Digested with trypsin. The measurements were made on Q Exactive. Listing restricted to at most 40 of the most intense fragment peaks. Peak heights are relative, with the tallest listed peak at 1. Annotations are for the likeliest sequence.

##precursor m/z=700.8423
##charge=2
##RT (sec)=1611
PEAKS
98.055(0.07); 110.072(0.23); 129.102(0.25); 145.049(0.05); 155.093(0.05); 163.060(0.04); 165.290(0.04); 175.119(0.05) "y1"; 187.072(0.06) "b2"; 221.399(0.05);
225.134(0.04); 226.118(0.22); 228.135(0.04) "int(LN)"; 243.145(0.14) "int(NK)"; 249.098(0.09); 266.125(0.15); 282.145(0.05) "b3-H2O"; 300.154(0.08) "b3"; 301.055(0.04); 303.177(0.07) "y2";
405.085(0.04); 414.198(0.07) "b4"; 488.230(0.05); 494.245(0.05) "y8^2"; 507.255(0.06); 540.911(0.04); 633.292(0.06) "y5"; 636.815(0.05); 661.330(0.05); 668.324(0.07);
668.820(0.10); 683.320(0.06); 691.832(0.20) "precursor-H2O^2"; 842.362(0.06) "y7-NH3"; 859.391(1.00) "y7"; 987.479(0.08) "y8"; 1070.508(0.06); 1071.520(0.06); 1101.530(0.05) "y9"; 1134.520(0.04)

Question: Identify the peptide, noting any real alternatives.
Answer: {"EGLNKPESNEQR": "almost certain"}

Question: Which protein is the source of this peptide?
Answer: Actin-related protein 8 (ACTR8, Q9H981, Homo sapiens), residues 95 to 106 (other genes whose proteins hold it: 1).

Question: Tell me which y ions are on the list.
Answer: y1, y2, y5, y7, y8 and y9.

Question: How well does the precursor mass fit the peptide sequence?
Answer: Calculated m/z 700.8419 implies an error of +0.6 ppm.